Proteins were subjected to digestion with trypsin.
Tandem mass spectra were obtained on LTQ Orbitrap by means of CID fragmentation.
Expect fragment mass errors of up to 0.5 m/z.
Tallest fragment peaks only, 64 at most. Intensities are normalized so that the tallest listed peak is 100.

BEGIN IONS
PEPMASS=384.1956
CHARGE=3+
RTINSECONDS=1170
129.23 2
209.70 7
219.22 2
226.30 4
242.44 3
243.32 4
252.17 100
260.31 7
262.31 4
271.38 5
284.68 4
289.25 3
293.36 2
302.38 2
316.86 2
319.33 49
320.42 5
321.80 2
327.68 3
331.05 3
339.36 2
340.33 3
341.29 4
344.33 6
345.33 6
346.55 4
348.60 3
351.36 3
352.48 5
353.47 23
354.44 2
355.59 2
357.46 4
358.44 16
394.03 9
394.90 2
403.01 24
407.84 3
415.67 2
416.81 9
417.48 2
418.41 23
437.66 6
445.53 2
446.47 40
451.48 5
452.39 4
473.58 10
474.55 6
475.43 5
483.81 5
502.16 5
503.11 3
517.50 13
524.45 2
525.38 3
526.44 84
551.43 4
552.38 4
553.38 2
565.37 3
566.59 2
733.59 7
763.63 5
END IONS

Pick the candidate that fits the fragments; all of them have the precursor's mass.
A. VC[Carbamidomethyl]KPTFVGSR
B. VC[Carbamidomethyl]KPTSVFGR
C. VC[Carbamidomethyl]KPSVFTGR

Best fit: A

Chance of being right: 99%
Fragment annotation:
y9++	526.44
y3	319.33
y8++	446.47
y4	418.41
b6-H2O++	358.44
y9-H2O++	517.50
b7++	416.81
b6	733.59
b2	260.31
y7	763.63
y2	262.31